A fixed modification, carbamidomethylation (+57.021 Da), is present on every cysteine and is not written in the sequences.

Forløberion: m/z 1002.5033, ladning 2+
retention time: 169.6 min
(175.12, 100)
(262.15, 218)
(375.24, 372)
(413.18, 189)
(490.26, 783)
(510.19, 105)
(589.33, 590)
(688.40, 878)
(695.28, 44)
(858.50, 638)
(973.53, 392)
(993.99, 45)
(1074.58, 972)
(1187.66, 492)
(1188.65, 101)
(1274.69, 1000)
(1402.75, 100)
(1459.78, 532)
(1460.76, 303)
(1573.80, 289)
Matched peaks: y1 = 175.12; y2 = 262.15; y3 = 375.24; b6-18 = 413.18; y4 = 490.26; y5 = 589.33; y6 = 688.40; y8 = 858.50; y9 = 973.53; precursor-17(2+) = 993.99; y10 = 1074.58; y11 = 1187.66; y12 = 1274.69; y13 = 1402.75; y14 = 1459.78; y15 = 1573.80
Top candidate: GGGTGTNGQSLTDGIVVDLSR, probability 99%
Modifications: none
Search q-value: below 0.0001
Protein match: D-2-hydroxyglutarate dehydrogenase (ydiJ, Q88EH0)
Measured neutral mass: 2002.992 Da
Residues the ladder does not order: G1-T6, G14-I15

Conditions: The sample was obtained from Pseudomonas putida KT2440. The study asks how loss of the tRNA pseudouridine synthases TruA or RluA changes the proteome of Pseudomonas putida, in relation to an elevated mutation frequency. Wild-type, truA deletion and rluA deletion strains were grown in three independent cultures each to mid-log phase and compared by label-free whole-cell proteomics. Sample details: strain: PaW85 (KT2440 isogenic); material: whole cells; genotype: rluA deletion; medium: M9 glucose + casamino acids; time: mid-log phase. Proteins were proteolysed with trypsin. Tandem mass spectra were obtained on LTQ Orbitrap XL.